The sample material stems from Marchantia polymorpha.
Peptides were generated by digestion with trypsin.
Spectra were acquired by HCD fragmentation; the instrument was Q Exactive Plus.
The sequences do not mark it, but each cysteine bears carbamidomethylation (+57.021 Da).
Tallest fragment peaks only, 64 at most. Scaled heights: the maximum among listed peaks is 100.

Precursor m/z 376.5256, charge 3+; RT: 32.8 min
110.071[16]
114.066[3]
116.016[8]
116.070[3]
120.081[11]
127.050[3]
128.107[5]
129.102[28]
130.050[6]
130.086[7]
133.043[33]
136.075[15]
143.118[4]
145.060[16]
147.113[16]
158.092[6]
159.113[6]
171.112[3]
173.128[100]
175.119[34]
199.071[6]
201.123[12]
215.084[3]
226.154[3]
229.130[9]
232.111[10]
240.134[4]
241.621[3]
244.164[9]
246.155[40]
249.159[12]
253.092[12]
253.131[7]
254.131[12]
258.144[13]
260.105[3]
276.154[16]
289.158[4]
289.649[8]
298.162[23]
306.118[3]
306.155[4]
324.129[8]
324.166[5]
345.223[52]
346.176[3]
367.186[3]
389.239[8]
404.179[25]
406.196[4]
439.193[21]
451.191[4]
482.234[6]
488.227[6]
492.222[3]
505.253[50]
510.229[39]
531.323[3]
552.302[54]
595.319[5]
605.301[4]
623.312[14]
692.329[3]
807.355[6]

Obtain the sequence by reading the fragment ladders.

Taking the precursor at m/z 376.5256 with its charge of 3+, we get a neutral mass of 1126.555 Da.

y-ion series, C-terminus onward, starting at 19.018 (water plus a proton):
y1 175.119: +156.101 = R
y2 246.155: +71.036 = A
y3 345.223: +99.068 = V
y4 505.253: +160.030 = C(+57.02)
From the final y ion to the full peptide (MH+): 622.31 = a gap, not read here

Reading the b ions from the N-terminus, with a proton (1.007) as the start:
b 324.166: +323.159 = a gap, not read here
b 439.193: +115.027 = D
b 510.229: +71.036 = A
b 623.312: +113.083 = L/I

Putting the steps together: <323.159>DALCVAR. This is not a full sequence. Each L may be isoleucine.

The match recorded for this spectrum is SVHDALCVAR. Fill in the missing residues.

The gap of 323.159 is SVH, calculated 323.159.
The whole peptide comes to 1126.555 Da, against 1126.555 measured.

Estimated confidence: 0.99
Fragment assignments:
ion	m/z
immonium H	110.071
immonium C(cam)	133.043
y1-NH3+	158.092
a2+	159.113
y1+	175.119
y2-NH3+	229.130
y2+	246.155
y4++	253.131
b3-H2O+	306.155
int(HDA)	324.129
b3+	324.166
y3+	345.223
b4+	439.193
a5+	482.234
y4-NH3+	488.227
b5-H2O+	492.222
y4+	505.253
b5+	510.229
a6+	595.319
b6-H2O+	605.301
b6+	623.312